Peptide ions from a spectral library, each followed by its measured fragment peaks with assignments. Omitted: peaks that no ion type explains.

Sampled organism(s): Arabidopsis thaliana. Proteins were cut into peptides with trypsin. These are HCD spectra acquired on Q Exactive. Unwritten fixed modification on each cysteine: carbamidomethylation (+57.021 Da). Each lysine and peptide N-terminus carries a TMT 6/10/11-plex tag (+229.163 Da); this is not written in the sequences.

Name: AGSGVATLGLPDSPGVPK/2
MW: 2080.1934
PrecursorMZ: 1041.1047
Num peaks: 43
213.087 2 int. PD
230.170 18 tag ion
254.148 1 int. PGV
273.212 3 a1
300.118 4 int. PDS
301.207 6 b1
358.227 3 b2
376.274 5 y1
417.263 2 a3
445.260 4 b3
454.193 3 int. PDSPG
473.328 100 y2
502.282 9 b4
553.261 2 int. PDSPGV
572.399 3 y3
573.353 9 a5
601.350 15 b5
629.418 3 y4
644.393 2 a6
672.387 17 b6
726.471 19 y5
745.442 3 a7
755.425 3 b7-H2O
773.435 20 b7
795.492 1 y6-H2O
813.502 22 y6
868.505 6 b8-H2O
886.520 16 b8
925.526 1 b9-H2O
943.539 35 b9
1025.582 28 y8
1028.629 11 a10
1032.092 3 prec-H2O^2
1056.623 40 b10
1138.660 2 y9
1195.684 6 y10
1268.703 13 b12
1308.765 2 y11
1355.733 6 b13
1409.831 2 y12
1480.852 2 y13
1580.886 2 a16
1608.880 4 b16
ID confidence: very strong, 99%